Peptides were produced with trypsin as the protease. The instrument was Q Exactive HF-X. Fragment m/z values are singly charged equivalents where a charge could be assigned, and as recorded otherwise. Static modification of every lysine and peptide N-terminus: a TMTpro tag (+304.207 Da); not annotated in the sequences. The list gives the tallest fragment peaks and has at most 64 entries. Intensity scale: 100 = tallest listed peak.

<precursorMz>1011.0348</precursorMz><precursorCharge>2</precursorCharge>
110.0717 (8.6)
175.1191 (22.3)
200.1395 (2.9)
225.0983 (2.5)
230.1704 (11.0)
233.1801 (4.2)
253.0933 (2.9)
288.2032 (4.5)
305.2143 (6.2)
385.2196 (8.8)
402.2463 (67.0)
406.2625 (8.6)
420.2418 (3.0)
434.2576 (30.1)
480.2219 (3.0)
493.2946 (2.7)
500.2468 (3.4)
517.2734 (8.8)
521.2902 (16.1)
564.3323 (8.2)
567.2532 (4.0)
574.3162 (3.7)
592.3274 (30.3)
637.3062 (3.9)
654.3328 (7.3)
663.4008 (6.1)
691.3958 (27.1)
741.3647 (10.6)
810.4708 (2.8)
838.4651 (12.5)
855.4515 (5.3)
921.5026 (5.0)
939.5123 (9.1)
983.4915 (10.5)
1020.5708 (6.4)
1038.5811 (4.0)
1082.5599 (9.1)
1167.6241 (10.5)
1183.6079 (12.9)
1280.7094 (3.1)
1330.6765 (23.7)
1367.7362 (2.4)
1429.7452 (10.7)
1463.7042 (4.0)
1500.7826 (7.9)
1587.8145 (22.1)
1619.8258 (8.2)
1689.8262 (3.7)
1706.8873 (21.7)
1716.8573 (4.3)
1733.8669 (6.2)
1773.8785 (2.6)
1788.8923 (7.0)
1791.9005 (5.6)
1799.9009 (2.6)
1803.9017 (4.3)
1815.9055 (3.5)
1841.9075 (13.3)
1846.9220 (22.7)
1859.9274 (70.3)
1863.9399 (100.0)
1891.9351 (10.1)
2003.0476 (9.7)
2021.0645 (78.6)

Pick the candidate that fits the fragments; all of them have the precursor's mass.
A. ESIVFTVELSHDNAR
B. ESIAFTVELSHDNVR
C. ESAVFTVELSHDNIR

Answer: C

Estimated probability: 0.99
Fragment annotation: 175.1191 [y1], 288.2032 [y2], 402.2463 [y3], 517.2734 [y4], 654.3328 [y5], 741.3647 [y6], 983.4915 [y8], 1082.5599 [y9], 1183.6079 [y10], 1330.6765 [y11], 1429.7452 [y12], 1500.7826 [y13], 1587.8145 [y14], 434.2576 [b1], 521.2902 [b2], 592.3274 [b3], 691.3958 [b4], 838.4651 [b5], 939.5123 [b6], 1038.5811 [b7], 1167.6241 [b8], 1280.7094 [b9], 1367.7362 [b10], 1619.8258 [b12], 1733.8669 [b13], 385.2196 [y3-17], 500.2468 [y4-17], 637.3062 [y5-17], 574.3162 [b3-18], 921.5026 [b6-18], 1020.5708 [b7-18], 1716.8573 [b13-17], 406.2625 [a1], 493.2946 [a2], 564.3323 [a3], 663.4008 [a4], 810.4708 [a5], 2021.0645 [prec], 225.0983 [SH internal], 253.0933 [HD internal], 480.2219 [HDNI internal], 110.0717 [imm H], 305.2143 [intact tag]